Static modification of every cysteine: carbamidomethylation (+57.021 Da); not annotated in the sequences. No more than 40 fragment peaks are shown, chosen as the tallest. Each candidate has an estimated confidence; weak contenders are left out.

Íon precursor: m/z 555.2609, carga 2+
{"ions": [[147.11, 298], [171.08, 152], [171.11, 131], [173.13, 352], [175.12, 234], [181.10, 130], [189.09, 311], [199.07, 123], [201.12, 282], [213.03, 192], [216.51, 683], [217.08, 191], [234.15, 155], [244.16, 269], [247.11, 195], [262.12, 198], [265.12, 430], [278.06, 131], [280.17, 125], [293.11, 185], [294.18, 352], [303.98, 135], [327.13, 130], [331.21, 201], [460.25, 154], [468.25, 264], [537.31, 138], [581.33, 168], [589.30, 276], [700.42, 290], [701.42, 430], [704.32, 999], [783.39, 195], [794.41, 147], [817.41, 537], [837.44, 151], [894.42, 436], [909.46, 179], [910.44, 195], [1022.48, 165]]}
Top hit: EYIDEEGVR
Match probability: 99%
PTMs: none; Elemental formula: C47H72N12O19; Theoretical neutral mass: 1108.5037 Da; Backbone bonds with an ion: 6 of 8; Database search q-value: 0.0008
Ion assignments: 175.12 (y1), 331.21 (y3), 460.25 (y4), 589.30 (y5), 704.32 (y6), 817.41 (y7), 293.11 (b2), 265.12 (a2)

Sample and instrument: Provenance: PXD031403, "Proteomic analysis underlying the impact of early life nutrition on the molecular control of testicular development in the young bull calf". The sample was taken from Bos taurus. Sample details: material: testes parenchyma. The protease used was trypsin. Peptides were fragmented with HCD and the spectra were recorded on Q Exactive.